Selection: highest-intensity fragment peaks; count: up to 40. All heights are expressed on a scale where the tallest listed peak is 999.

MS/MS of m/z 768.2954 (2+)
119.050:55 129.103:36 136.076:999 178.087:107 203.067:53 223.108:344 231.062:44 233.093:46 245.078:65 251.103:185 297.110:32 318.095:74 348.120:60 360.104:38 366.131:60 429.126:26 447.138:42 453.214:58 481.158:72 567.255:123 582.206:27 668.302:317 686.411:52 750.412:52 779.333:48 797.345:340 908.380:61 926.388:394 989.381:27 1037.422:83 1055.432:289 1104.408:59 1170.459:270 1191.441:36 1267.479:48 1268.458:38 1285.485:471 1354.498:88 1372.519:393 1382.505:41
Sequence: YSDDEEETNRDY (prob. 0.99)
Formula: C62H86N16O30; Theoretical neutral mass: 1534.5696 Da; Precursor mass error: +4.3 ppm; Residues whose order the peaks leave open: none
Peak identities: 136.076 = imm. Y | 203.067 = int SD | 223.108 = a2 | 231.062 = int DD | 233.093 = b2-H2O | 245.078 = int DE | 251.103 = b2 | 297.110 = y2 | 318.095 = int SDD | 348.120 = b3-H2O | 360.104 = int DDE | 366.131 = b3 | 447.138 = int SDDE | 453.214 = y3 | 481.158 = b4 | 567.255 = y4 | 668.302 = y5 | 779.333 = y6-H2O | 797.345 = y6 | 908.380 = y7-H2O | 926.388 = y7 | 1037.422 = y8-H2O | 1055.432 = y8 | 1170.459 = y9 | 1267.479 = y10-H2O | 1268.458 = y10-NH3 | 1285.485 = y10 | 1354.498 = b11 | 1372.519 = y11

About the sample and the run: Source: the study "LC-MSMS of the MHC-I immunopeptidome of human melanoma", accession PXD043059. The sample material stems from Homo sapiens. Conditions of this sample: extract: MHC class I immunoprecipitated peptides. Digestion enzyme: none used. Instrument for these spectra: orbitrap.